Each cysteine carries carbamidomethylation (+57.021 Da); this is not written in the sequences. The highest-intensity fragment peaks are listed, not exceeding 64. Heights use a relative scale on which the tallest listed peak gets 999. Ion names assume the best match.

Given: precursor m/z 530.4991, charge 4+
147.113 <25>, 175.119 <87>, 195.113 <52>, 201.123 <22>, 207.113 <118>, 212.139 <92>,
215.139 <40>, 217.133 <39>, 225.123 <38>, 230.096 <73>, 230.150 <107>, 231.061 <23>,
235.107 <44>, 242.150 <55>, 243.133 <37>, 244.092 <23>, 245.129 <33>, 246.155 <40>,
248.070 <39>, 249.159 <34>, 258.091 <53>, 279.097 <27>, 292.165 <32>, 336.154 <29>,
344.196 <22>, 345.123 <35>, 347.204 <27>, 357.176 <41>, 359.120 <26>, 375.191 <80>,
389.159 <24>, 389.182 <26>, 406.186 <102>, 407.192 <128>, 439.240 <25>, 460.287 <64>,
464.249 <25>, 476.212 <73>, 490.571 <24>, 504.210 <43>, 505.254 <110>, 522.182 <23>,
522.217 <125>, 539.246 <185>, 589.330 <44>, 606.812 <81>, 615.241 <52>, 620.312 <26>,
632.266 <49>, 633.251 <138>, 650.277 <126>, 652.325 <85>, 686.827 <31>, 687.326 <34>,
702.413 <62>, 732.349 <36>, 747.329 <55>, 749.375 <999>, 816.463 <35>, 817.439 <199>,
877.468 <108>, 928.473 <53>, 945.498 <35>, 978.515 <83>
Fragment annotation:
ion	m/z
y1	175.119
y2	246.155
y3	406.186
y4	505.254
y5	652.325
y6	749.375
y6 2+	375.191
y7	877.468
y7 2+	439.240
y8	978.515
y10 2+	606.812
y11 2+	686.827
y12 3+	490.571
b2	292.165
b3	407.192
b4	522.217
b5	650.277
b6	747.329
y3-NH3	389.159
y6-NH3	732.349
b3-H2O	389.182
b4-H2O	504.210
b5-H2O	632.266
b5-NH3	633.251
int SF-CO	207.113
int TK-H2O	212.139
int PF-CO	217.133
int PC-CO	230.096
int TK	230.150
int DD	231.061
int SF	235.107
int DQ	244.092
int PF	245.129
int CS	248.070
int PC	258.091
int YD	279.097
int SFT	336.154
int PFV	344.196
int PCS	345.123
int DDQ	359.120
int SFTK	464.249
int YDDQ	522.182
y11 2+ M+1	687.326
Best hit: KYDDQPCSFTKPFVCAR [confident, 99%]
Formula: C93H139N25O28S2
Error: +0.5 ppm
Intensity explained: 75%
Backbone bonds with an ion: 14 of 16
Protein: C-lectin-B (CLB, C6ETM6)
Position in protein: 154-170
Protein's organism: Dicentrarchus labrax
Observed mass: 2117.967 Da

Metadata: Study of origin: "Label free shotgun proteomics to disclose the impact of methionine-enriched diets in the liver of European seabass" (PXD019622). In terms of species, the sample is from Dicentrarchus labrax. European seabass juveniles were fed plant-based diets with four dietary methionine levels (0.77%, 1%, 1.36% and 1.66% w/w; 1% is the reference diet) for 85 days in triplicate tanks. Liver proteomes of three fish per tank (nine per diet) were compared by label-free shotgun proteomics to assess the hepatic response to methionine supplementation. Digested with trypsin. Note that the instrument was Q Exactive.